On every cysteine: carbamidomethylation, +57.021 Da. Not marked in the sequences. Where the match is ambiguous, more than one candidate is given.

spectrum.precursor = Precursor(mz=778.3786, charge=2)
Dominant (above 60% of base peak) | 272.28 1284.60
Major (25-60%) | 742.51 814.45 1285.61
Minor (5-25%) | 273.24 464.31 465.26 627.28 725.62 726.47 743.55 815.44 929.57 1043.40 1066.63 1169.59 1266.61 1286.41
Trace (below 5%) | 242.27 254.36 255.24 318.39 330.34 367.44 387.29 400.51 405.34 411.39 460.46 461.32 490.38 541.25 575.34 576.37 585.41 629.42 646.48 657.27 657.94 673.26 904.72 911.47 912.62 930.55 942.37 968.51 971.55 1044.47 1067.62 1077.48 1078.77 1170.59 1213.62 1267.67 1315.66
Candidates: {"LKTFHDPSQDDPR": 0.99}
PTMs: none
Chemical formula: C67H102N20O23
Precursor mass error: -0.0 ppm
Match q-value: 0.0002
Ions assigned:
272.28: y2
387.29: y3
814.45: y7
929.57: y8
465.26: y8(2+)
1066.63: y9
657.94: y11(2+)
490.38: b4
627.28: b5
742.51: b6
1169.59: b10
1284.60: b11
254.36: y2-H2O
725.62: b6-NH3
1266.61: b11-H2O
815.44: y7+i
930.55: y8+i
1067.62: y9+i
1170.59: b10+i
1285.61: b11+i

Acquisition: The digesting enzyme was trypsin. The peptides were measured on LTQ Orbitrap Velos. The fragment scans are low resolution (about ±0.5 m/z).